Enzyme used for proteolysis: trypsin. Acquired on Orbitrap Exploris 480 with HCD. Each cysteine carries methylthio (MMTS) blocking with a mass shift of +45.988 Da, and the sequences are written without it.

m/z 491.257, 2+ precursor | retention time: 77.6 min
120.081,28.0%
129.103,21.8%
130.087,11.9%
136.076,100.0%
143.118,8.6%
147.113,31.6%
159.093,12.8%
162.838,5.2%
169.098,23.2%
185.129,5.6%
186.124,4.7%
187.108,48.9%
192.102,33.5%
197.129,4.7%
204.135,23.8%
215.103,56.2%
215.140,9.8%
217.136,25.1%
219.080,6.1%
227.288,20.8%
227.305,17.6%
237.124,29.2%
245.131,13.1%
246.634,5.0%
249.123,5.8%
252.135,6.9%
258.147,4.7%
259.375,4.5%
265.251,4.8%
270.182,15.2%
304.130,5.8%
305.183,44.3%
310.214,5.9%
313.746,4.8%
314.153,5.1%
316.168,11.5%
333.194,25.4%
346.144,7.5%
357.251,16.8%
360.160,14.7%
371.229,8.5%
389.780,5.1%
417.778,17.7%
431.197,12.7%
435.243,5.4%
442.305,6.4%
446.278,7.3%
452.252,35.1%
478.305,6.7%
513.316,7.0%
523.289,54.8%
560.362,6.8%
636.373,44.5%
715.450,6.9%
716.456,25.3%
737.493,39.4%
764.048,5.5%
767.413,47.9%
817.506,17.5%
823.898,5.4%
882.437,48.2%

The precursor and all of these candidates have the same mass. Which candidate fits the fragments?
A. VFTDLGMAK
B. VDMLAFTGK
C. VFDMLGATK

Option B.

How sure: 0.99
Peak annotations: 147.113 = y1, 204.135 = y2, 305.183 = y3, 452.252 = y4, 523.289 = y5, 636.373 = y6, 767.413 = y7, 882.437 = y8, 215.103 = b2, 346.144 = b3, 129.103 = y1-H2O, 130.087 = y1-NH3, 186.124 = y2-H2O, 187.108 = a2, 185.129 = int. LA, 217.136 = int. ML-CO, 245.131 = int. ML, 249.123 = int. FT, 316.168 = int. MLA, 360.160 = int. DML, 431.197 = int. DMLA, 120.081 = F immonium